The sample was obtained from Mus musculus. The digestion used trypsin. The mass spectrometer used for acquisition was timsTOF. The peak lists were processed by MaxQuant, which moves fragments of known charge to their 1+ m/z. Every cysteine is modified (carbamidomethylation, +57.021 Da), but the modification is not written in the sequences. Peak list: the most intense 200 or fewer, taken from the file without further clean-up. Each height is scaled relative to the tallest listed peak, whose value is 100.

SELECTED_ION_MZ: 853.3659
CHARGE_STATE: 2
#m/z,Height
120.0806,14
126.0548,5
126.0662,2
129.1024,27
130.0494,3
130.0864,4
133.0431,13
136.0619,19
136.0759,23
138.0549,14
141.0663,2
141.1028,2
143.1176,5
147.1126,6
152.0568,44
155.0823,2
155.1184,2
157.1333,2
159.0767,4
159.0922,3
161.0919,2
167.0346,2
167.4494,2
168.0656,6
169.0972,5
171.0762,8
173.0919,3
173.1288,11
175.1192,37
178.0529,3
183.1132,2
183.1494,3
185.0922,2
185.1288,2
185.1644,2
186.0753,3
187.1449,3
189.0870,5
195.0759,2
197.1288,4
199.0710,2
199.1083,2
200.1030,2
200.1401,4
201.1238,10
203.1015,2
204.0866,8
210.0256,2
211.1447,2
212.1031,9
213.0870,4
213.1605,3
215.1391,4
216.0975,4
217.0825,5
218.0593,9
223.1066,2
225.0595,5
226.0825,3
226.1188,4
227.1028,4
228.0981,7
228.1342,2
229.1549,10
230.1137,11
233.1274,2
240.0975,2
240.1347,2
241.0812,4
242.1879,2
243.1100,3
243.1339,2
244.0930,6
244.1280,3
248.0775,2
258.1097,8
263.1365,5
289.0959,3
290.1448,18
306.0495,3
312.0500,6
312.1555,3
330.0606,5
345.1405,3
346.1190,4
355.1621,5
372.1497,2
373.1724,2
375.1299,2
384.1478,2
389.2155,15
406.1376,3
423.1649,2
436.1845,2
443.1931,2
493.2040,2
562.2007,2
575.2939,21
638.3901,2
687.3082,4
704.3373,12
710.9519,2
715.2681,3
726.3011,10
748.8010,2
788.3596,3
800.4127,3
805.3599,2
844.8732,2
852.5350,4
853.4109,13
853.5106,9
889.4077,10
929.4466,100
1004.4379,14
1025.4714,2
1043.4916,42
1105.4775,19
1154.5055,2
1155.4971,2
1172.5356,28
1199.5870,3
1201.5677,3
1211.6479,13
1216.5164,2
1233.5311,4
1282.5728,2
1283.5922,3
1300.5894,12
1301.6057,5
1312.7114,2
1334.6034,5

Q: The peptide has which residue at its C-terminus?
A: R, that is, arginine.

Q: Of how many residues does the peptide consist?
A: The peptide is 14 residues long.

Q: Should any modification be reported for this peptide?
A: None to report.

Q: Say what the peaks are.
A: 175.1192 -> y_1 +R, 290.1448 -> y_2 +D, 389.2155 -> y_3 +V, 575.2939 -> y_4 +W, 704.3373 -> y_5 +E, 929.4466 -> y_7 +PQ, 1043.4916 -> y_8 +N, 1172.5356 -> y_9 +E, 1300.5894 -> y_10 +Q, 189.0870 -> b_2 +TS, 406.1376 -> b_4 +GC, 687.3082 -> y_5-NH3, 1025.4714 -> y_8-H2O, 1155.4971 -> y_9-NH3, 1282.5728 -> y_10-H2O, 171.0762 -> b_2-H2O, 228.0981 -> b_3-H2O, 161.0919 -> a_2, 346.1190 -> GCQ internal, 355.1621 -> PQE internal, 372.1497 -> QEN internal, 133.0431 -> immonium C(cam), 159.0922 -> immonium W

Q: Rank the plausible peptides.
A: TSGCQENPQEWVDR
Conf.: very strong, 99%

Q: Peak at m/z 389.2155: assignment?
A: Assignment for m/z 389.2155: y_3, i.e. the last 3 residues (VDR), charge 1+.

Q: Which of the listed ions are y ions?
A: y1, y2, y3, y4, y5, y7, y8, y9 and y10.